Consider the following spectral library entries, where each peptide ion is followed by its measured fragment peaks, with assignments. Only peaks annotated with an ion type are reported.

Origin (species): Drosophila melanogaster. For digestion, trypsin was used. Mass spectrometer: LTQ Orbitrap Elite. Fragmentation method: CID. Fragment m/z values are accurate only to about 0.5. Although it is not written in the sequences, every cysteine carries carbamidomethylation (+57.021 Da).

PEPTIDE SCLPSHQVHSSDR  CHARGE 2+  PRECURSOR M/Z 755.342
[483.36, 24] y8^2,
[566.52, 32] y10-18^2,
[575.50, 100] y10^2,
[583.43, 20] y5-18,
[601.31, 71] y5,
[632.03, 20] y11^2,
[682.50, 15] b6 or y6-18,
[700.47, 40] y6,
[701.45, 17] y6 isotope,
[810.49, 35] b7,
[828.45, 38] y7,
[1149.59, 69] y10,
[1150.67, 25] y10 isotope
Certainty: 99%

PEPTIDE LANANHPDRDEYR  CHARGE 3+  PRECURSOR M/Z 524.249
[185.19, 3] b2,
[338.42, 7] y2,
[370.31, 2] b4,
[462.97, 25] y11^3,
[475.88, 22] y7^2,
[484.52, 4] b5,
[486.69, 18] b9-18^2 or y12^3,
[601.43, 19] y9^2,
[617.65, 7] b11^2,
[621.43, 4] b6,
[694.13, 100] y11^2,
[729.57, 33] y12^2
Certainty: 99%

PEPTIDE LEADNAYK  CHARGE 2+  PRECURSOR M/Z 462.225
[215.20, 22] a2,
[243.21, 22] b2,
[310.40, 2] y2,
[314.33, 1] b3,
[495.41, 3] y4,
[610.33, 6] y5,
[681.42, 100] y6,
[682.47, 4] y6 isotope,
[792.55, 2] y7-18,
[810.50, 15] y7
Certainty: 99%